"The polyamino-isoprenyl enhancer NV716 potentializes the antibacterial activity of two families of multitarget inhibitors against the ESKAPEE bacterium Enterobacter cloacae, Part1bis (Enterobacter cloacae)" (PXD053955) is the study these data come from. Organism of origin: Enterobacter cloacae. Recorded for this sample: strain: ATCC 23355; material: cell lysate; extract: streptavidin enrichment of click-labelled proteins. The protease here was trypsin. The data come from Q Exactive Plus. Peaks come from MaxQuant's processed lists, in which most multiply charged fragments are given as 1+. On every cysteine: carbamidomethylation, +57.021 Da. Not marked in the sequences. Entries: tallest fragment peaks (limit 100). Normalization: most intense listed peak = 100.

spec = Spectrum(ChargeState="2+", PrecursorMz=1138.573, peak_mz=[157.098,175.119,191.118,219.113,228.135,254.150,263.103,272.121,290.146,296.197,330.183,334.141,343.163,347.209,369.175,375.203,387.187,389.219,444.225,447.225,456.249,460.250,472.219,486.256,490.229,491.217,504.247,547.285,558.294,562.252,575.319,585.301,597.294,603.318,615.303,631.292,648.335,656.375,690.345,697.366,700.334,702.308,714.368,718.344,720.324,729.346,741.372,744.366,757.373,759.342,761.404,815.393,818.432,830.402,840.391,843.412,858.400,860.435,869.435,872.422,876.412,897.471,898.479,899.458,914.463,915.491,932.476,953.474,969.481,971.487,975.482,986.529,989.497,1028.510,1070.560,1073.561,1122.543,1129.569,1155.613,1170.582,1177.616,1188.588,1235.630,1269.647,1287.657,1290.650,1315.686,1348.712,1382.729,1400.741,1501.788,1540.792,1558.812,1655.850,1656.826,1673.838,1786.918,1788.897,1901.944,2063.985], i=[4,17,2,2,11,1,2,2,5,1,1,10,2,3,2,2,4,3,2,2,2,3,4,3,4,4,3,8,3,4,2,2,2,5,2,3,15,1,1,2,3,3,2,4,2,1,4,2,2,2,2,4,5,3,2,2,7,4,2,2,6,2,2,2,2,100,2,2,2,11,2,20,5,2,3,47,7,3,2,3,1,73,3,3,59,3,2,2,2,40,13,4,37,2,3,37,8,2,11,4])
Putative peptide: GVAFDLDGTLVDSAPGLTSAVDR, probability 0.99
Mods: none
Chemical formula: C98H158N26O36
Bonds covered: 20 of 22
Labelled peaks: 175.119 [y1]; 290.146 [y2]; 389.219 [y3]; 460.250 [y4]; 547.285 [y5]; 648.335 [y6]; 818.432 [y8]; 915.491 [y9]; 986.529 [y10]; 1073.561 [y11]; 1188.588 [y12]; 1287.657 [y13]; 1400.741 [y14]; 1501.788 [y15]; 1558.812 [y16]; 1673.838 [y17]; 1786.918 [y18]; 1901.944 [y19]; 157.098 [b2]; 228.135 [b3]; 375.203 [b4]; 490.229 [b5]; 603.318 [b6]; 718.344 [b7]; 876.412 [b9]; 989.497 [b10]; 1170.582 [y12-18]; 1269.647 [y13-18]; 1382.729 [y14-18]; 1540.792 [y16-18]; 472.219 [b5-18]; 585.301 [b6-18]; 700.334 [b7-18]; 858.400 [b9-18]; 971.487 [b10-18]; 1070.560 [b11-18]; 347.209 [a4]; 575.319 [a6]; 690.345 [a7]; 1129.569 [precursor-18(2+)]; 191.118 [internal-AF-28]; 219.113 [internal-AF]; 263.103 [internal-FD]; 334.141 [internal-AFD]; 387.187 [internal-LDGT]; 447.225 [internal-AFDL]; 456.249 [internal-PGLTS]; 491.217 [internal-FDLD]